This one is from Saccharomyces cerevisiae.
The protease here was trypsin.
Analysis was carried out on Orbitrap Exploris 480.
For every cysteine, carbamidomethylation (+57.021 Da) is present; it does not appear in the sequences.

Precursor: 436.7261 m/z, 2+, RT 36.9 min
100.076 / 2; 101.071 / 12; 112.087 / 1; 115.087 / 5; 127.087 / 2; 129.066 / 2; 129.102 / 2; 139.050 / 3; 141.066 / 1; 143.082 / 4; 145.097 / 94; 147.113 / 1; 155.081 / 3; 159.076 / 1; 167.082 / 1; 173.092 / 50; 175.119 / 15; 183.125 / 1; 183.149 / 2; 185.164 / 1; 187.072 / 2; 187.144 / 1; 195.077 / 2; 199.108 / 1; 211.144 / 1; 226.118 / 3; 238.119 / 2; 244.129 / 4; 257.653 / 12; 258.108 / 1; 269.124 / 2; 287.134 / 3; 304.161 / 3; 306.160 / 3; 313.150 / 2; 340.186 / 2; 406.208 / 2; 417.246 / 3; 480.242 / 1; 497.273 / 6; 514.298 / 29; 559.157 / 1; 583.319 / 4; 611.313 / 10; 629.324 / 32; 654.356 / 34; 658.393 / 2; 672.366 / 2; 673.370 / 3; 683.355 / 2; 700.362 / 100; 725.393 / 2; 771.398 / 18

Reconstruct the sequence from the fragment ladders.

The neutral mass of the precursor (m/z 436.7261, 2+) is 871.438 Da.

y series from the C-terminal end, starting value H2O + H+ (19.018):
y1 175.119: +156.101 = R
y2 304.161: +129.042 = E
y3 417.246: +113.085 = L/I
y4 514.298: +97.052 = P
y5 629.324: +115.026 = possibly D
y6 700.362: +71.038 = A
y7 771.398: +71.036 = A
From the final y ion to the whole peptide (MH+): 101.05 = T

b series, N-terminal end first, starting from the mass of a proton (1.007):
b2 173.092: +172.085 = a mass that would fit A + T
b3 244.129: +71.037 = A

Putting the steps together: TAA(115.026 Da)PLER. This is not a full sequence. Any L could be I.

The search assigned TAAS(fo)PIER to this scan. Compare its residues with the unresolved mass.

115.026 = S(fo) (calculated 115.027)
Calculated mass 871.440 Da; observed 871.438 Da.

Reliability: highly likely, 90%
Annotated peaks:
* 700.362 = y6+
* 145.097 = a2+
* 173.092 = b2+
* 629.324 = y5+
* 514.298 = y4+
* 771.398 = y7+
* 175.119 = y1+
* 257.653 = y4++
* 611.313 = y5-H2O+
* 497.273 = y4-NH3+
* 115.087 = internal AA-CO
* 244.129 = b3+
* 143.082 = internal AA
* 417.246 = y3+
* 287.134 = y2-NH3+
* 226.118 = b3-H2O+
* 155.081 = b2-H2O+
* 304.161 = y2+
* 306.160 = y5-H2O++
* 183.149 = internal PI-CO
* 340.186 = internal PIE
* 187.072 = internal AS(fo)
* 159.076 = internal AS(fo)-CO
* 211.144 = internal PI
* 258.108 = internal AAS(fo)
* 112.087 = immonium R-NH3